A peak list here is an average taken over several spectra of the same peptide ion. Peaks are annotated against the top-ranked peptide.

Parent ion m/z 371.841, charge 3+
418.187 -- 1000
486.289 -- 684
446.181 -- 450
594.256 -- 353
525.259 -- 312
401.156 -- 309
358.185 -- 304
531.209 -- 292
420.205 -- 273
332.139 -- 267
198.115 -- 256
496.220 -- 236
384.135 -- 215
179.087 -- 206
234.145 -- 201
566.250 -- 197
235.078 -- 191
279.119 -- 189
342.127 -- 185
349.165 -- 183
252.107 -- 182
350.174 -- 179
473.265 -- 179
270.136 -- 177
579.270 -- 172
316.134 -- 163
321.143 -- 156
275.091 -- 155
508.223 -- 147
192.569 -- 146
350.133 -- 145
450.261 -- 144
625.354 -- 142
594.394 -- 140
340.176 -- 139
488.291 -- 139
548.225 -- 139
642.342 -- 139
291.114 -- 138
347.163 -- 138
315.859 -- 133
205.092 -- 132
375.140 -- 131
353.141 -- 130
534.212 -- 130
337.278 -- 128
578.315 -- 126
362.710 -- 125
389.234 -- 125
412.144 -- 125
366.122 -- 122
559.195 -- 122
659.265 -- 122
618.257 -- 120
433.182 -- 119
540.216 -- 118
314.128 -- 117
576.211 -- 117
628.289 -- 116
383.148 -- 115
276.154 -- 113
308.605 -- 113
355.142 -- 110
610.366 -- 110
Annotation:
234.145: y_2
349.165: y_3
420.205: y_4
252.107: b_2
446.181: b_4
332.139: y_3-17
235.078: b_2-17
291.114: b_3-18
576.211: b_5-17
418.187: a_4
Sequence: NHGHFTADSK [almost certain]
Explained intensity: 24%
Cleavages seen: 5 of 9

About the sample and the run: The sample was taken from Zea mays. Ions fragmented via CID.